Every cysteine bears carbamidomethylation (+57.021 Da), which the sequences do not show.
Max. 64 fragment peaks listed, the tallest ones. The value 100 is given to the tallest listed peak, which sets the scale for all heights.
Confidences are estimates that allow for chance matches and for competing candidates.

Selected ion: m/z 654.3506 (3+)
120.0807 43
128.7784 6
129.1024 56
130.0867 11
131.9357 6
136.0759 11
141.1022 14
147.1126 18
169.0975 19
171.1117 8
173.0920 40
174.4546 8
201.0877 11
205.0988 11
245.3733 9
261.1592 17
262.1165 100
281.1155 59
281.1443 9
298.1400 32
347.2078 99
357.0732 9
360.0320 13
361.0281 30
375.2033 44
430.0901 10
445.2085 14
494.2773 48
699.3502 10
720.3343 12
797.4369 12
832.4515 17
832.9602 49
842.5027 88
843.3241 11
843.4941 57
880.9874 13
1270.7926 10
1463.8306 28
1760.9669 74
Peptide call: EAPAEFQFAKPSLLGLDK
Estimated confidence: high, 90%
Elemental formula: C91H141N21O27
Calculated monoisotopic mass: 1960.0306 Da
Backbone bonds with an ion: 5 of 17
Species: Trichoplusia ni
Explained peaks: 147.1126 (y1+), 842.5027 (y8+), 1463.8306 (y13+), 832.4515 (y15++), 1760.9669 (y16+), 880.9874 (y16++), 201.0877 (b2+), 298.1400 (b3+), 129.1024 (y1-H2O+), 130.0867 (y1-NH3+), 173.0920 (a2+), 347.2078 (int. FAK), 445.2085 (int. PAEF), 720.3343 (int. PAEFQF), 120.0807 (immonium F)

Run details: The study covers Spodoptera frugiperda and Trichoplusia ni. Sample conditions: strain: High Five; material: cells; extract: tryptic peptides, high pH reversed-phase prefractionated; method: MaxQuant Andromeda peak list, HCD FTMS. Protease for the digest: trypsin. Note that fragments of known charge are reported as if singly charged.